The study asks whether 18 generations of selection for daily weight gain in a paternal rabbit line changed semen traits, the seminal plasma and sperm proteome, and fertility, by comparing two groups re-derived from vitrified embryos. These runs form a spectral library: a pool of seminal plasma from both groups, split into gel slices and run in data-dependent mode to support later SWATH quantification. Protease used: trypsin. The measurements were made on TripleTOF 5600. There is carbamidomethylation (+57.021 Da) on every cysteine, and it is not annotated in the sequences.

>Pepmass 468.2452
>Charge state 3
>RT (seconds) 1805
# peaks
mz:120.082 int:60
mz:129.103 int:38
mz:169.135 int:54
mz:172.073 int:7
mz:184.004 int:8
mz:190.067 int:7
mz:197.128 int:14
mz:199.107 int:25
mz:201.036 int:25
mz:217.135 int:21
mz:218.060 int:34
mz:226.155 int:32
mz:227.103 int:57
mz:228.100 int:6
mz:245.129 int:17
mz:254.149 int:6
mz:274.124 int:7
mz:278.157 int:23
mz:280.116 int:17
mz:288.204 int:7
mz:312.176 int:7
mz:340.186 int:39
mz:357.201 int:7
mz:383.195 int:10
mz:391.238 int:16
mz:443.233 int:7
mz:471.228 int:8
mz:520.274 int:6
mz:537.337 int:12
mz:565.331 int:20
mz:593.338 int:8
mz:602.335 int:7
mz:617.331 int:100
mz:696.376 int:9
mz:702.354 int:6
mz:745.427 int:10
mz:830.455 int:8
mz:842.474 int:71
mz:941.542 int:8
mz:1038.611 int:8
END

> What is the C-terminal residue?
Lysine, i.e. K.

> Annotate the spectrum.
m/z 278.157: y2 +MK
m/z 391.238: y3 +I
m/z 520.274: y4 +E
m/z 617.331: y5 +P
m/z 745.427: y6 +K
m/z 842.474: y7 +P
m/z 941.542: y8 +V
m/z 1038.611: y9 +P
m/z 593.338: y10^2 +F
m/z 218.060: b2 +GC
m/z 129.103: y1-H2O
m/z 190.067: a2
m/z 169.135: internal-PV-CO
m/z 197.128: internal-PV
m/z 199.107: internal-PE-CO
m/z 217.135: internal-FP-CO
m/z 226.155: internal-PK
m/z 227.103: internal-PE
m/z 245.129: internal-FP
m/z 340.186: internal-PEI
m/z 471.228: internal-PEIM
m/z 565.331: internal-PKPEI
m/z 696.376: internal-PKPEIM
m/z 120.082: imm(F)

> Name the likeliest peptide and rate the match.
GCFPVPKPEIMK
Probability correct: 99%

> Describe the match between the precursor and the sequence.
Since the calculated m/z is 468.2456, the error works out to -0.8 ppm.

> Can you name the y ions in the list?
y2, y3, y4, y5, y6, y7, y8, y9 and y10.